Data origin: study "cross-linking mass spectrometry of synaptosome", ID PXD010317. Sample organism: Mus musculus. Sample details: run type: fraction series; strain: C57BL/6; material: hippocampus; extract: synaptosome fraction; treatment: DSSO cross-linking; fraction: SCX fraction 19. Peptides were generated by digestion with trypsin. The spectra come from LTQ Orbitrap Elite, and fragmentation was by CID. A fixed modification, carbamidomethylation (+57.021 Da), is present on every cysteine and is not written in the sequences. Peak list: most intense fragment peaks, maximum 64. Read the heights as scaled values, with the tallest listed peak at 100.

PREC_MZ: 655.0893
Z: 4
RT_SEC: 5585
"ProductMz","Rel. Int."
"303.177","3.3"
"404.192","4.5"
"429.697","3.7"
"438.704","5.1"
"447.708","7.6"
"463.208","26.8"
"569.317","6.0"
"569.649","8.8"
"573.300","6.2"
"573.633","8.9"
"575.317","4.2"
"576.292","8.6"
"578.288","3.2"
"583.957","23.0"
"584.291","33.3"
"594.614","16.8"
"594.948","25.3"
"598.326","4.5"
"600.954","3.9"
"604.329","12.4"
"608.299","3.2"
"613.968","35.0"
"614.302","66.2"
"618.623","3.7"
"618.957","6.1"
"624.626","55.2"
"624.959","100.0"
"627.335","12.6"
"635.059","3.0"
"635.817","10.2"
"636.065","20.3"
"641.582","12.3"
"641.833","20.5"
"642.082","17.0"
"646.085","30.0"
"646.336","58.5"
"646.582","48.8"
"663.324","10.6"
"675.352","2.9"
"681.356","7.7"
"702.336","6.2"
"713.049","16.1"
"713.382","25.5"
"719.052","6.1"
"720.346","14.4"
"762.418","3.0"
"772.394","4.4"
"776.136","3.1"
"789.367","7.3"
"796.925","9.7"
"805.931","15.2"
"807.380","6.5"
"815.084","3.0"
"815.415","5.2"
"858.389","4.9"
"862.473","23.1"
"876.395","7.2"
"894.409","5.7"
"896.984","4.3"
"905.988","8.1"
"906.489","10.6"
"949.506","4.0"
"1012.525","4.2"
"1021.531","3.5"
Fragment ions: 303.177 = y2+, 404.192 = y7++, 438.704 = y8-H2O++, 447.708 = y8++, 463.208 = y3+, 575.317 = b16+++, 576.292 = y4+, 604.329 = b17+++, 663.324 = y5+, 681.356 = b20+++, 702.336 = y6-H2O+, 719.052 = b21+++, 720.346 = y6+, 762.418 = b14++, 772.394 = b22+++, 789.367 = y7-H2O+, 796.925 = b15-H2O++, 805.931 = b15++, 807.380 = y7+, 815.084 = b23+++, 815.415 = b23+++ isotope, 862.473 = b16++, 876.395 = y8-H2O+, 894.409 = y8+, 896.984 = b17-H2O++, 905.988 = b17++, 906.489 = b17++ isotope, 949.506 = b18++, 1012.525 = b20-H2O++, 1021.531 = b20++
Interpretation: ILLGRKPPEFEGGESLSSGSLCQR
Certainty: very likely, 90%
Other candidates: nothing close
Molecular formula: C112H185N33O37S; Matched intensity: 26%; Protein match: Serine/threonine-protein kinase MARK1 (Mark1, Q8VHJ5); Protein positions: 366-389; Cleavage: one end was not made by the enzyme; Residues the ladder does not order: I1-E14